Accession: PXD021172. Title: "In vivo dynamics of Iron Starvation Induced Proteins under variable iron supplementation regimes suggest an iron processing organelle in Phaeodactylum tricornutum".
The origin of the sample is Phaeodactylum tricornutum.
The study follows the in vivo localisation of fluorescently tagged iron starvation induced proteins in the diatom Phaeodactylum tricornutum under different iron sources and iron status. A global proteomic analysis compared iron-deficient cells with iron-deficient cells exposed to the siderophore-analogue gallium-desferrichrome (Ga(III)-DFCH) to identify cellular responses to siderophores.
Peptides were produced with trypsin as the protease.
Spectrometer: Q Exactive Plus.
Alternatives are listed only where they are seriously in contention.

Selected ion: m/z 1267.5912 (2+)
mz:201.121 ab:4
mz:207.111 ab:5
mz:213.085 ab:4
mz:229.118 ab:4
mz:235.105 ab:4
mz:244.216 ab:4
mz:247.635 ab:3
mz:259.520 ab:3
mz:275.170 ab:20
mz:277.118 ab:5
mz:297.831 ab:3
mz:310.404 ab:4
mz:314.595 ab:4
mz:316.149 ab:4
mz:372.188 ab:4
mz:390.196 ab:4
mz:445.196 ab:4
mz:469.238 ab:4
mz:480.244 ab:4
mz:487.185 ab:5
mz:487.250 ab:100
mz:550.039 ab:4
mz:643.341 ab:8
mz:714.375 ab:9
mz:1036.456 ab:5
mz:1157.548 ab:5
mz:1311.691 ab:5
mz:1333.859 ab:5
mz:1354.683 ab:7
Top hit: DISFESLSGMNPVEQWAGVPDAGK - probable, 90%
Matched intensity: 76%
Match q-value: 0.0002
Protein: Protein fucoxanthin chlorophyll a/c protein (Lhcf16, B7FV42)
Taxon: Phaeodactylum tricornutum
Measured neutral mass: 2533.168 Da
Order not shown by the fragments: D1-I2, F4-V13, E14-W16, G18-V19, A22-K24
Fragment annotation: y(5) at 487.250; y(3) at 275.170; y(8) at 714.375; y(7) at 643.341; internal FE at 277.118; y(11) at 1157.548; internal SF-CO at 207.111; y(4) at 390.196; y(5)-H2O at 469.238; b(3) at 316.149; internal SF at 235.105; internal PD at 213.085; b(2) at 229.118; y(4)-H2O at 372.188; a(2) at 201.121